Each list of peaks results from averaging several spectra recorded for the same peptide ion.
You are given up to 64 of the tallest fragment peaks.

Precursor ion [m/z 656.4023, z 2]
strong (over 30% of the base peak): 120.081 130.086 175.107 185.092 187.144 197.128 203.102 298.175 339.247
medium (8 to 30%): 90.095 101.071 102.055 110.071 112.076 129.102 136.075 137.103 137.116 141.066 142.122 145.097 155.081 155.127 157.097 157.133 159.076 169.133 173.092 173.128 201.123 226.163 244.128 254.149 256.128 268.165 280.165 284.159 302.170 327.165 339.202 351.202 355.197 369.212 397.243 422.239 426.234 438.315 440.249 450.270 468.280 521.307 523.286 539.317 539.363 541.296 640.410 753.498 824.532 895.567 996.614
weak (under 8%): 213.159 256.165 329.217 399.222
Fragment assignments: 137.12 (y1-H2O+), 155.13 (y1+), 175.11 (a2+), 185.09 (b2-H2O+), 203.10 (b2+), 226.16 (y2+), 244.13 (internal TAA), 256.17 (internal AAI), 284.16 (internal TTV-H2O), 298.18 (b3-H2O+), 302.17 (internal TTV), 339.25 (y3+), 399.22 (b4-H2O+), 438.32 (y4+), 539.36 (y5+), 541.30 (b6-H2O+), 640.41 (y6+), 753.50 (y7+), 824.53 (y8+), 895.57 (y9+), 996.61 (y10+)
Best match: TTLTAAITTVLAK(+8) (99%)
Elemental formula: C52[13C]6H106N12[15N]2O19
Intensity explained: 44%

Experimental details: The sample was taken from Escherichia coli. Fragment ions were generated by HCD.